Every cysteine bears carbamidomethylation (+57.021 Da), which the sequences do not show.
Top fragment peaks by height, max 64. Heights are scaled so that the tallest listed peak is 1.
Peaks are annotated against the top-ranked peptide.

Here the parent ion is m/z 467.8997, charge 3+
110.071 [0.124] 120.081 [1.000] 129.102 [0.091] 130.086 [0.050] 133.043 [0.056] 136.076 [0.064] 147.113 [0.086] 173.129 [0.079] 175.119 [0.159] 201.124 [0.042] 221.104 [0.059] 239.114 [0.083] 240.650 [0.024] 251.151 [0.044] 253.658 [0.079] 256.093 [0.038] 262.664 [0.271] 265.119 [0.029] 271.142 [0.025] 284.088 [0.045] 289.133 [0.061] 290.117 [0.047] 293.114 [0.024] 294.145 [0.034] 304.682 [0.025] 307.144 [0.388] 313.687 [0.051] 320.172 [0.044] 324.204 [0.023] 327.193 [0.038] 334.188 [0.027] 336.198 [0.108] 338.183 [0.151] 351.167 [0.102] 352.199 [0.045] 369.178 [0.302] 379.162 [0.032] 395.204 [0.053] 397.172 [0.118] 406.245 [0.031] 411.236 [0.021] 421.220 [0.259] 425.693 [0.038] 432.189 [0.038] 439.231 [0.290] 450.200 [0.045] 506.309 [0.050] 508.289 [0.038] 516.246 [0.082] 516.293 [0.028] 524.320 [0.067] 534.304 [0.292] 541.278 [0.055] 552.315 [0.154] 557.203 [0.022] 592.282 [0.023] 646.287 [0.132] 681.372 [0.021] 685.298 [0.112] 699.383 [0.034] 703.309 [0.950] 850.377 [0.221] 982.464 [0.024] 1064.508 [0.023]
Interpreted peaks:
175.119 y1 +R
338.183 y2 +Y
439.231 y3 +T
552.315 y4 +L
251.151 b2 +HI
425.693 b6^2+
320.172 y2-H2O
421.220 y3-H2O
534.304 y4-H2O
110.071 imm(H)
136.076 imm(Y)
Candidate: HIVEKY[Phospho]LTYR 0.99
Molecular formula: C62H97N16O19P | Theoretical neutral mass: 1400.6854 Da | Error: -5.8 ppm | Observed mass: 1400.677 Da | Stretches of unproven order: H1-I2, V3-Y6

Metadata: Derived from Borreliella burgdorferi. Sample conditions: run type: fraction series; strain: B31-5A4; extract: total proteome, high pH reversed-phase fractionation; fraction: fraction 3.